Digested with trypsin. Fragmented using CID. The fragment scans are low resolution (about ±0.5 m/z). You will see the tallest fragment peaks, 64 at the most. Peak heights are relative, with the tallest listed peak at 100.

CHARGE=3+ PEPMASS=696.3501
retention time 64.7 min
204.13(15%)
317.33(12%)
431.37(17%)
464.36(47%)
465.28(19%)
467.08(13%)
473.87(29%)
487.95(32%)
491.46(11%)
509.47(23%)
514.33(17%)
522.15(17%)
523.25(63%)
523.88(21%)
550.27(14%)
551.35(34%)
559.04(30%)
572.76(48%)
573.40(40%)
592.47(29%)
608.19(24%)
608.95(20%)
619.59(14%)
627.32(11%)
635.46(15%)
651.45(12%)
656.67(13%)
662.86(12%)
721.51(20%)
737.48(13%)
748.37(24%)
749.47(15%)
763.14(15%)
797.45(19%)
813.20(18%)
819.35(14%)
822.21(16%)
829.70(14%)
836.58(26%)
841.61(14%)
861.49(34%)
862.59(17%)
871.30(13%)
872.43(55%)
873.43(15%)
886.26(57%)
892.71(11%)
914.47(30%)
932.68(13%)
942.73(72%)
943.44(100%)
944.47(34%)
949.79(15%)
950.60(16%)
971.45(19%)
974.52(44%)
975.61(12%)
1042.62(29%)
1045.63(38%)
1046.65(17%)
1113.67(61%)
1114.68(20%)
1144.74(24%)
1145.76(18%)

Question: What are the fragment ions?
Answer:
204.13  y2
317.33  y3
464.36  y4
592.47  y5
721.51  y6
872.43  y7
943.44  y8
1042.62  y9
522.15  y9(2+)
1113.67  y10
861.49  b7
431.37  b7(2+)
974.52  b8
487.95  b8(2+)
1045.63  b9
523.25  b9(2+)
1144.74  b10
572.76  b10(2+)
886.26  b15(2+)
942.73  b16(2+)
514.33  b9-H2O(2+)
748.37  b6 or b13(2+)
465.28  y4 13C
862.59  b7 13C
873.43  y7 13C
944.47  y8 13C
975.61  b8 13C
1046.65  b9 13C
1114.68  y10 13C
1145.76  b10 13C

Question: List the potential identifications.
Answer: IM[+15.9949]TEKELLAVAC[+47.9847]EQFLGK
Certainty: highly likely
Alternatives: none found

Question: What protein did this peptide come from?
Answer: Flotillin-2 (Flot2, Q60634, Mus musculus), residues 77 to 94; number of other genes with the same peptide: 1.

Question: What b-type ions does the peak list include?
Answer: b7, b8, b9, b10, b15 and b16.

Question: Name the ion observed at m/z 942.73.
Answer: At m/z 942.73 the ion is b16(2+), which denotes the first 16 residues (IMTEKELLAVACEQFL), charge 2+.